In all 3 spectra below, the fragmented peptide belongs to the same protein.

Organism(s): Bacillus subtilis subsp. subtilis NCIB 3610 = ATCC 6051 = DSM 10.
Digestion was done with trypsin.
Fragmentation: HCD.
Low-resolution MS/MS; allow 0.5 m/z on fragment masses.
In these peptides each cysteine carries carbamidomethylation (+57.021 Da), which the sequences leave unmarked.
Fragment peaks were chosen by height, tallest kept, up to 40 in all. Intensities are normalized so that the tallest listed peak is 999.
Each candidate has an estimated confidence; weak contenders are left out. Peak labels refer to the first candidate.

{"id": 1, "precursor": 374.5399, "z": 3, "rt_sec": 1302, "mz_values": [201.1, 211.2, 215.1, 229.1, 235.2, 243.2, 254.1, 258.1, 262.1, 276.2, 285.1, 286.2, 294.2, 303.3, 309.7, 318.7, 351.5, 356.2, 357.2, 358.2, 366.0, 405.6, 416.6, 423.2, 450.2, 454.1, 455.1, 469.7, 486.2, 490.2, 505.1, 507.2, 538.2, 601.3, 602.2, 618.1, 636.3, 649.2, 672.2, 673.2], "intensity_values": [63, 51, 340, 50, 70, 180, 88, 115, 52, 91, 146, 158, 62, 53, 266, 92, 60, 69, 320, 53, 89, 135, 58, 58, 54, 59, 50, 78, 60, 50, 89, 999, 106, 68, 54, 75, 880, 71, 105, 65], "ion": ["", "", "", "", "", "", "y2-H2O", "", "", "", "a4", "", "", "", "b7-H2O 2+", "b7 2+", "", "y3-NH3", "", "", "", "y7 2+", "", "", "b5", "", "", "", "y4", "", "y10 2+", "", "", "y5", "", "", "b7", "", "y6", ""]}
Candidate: LAAGHADITPR, 99%

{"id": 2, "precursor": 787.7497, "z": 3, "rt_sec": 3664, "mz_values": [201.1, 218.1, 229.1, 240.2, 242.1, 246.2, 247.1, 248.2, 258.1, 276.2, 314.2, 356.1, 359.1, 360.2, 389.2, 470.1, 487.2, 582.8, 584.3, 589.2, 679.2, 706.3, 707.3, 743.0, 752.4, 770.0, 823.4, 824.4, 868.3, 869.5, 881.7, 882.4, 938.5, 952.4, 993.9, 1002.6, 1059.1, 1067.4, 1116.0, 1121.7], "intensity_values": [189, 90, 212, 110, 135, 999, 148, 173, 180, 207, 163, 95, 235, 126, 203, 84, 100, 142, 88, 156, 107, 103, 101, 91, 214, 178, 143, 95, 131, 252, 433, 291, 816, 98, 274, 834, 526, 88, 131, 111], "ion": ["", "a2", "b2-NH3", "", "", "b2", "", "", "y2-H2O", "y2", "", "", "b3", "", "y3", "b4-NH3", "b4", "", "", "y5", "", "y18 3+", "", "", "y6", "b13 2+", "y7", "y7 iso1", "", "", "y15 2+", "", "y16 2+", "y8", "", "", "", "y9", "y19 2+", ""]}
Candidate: MNIQLWRPAALDEAYSLLEK, 99%

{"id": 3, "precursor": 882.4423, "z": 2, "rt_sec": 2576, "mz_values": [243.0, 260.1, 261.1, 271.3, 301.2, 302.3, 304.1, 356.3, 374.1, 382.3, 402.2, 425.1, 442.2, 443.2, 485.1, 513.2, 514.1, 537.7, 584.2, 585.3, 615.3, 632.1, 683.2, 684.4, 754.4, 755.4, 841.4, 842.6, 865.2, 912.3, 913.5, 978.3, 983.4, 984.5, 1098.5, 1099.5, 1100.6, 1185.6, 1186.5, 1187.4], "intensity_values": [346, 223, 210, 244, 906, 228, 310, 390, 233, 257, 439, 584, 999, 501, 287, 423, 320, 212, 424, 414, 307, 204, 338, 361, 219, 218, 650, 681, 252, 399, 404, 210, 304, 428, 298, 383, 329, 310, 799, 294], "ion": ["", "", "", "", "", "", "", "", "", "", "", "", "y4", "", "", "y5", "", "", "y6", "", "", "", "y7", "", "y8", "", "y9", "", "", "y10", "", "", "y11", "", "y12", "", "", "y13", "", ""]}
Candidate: ALSCFSDAASAVAAPGIR, 99%

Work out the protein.
Probable xanthine dehydrogenase subunit C (pucC, O32145).

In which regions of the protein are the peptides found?
MNIQLWRPAALDEAYSLLEK (10-29), ALSCFSDAASAVAAPGIR (96-113), LAAGHADITPR (209-219).

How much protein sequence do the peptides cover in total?
18% of the sequence (49 out of 277 residues).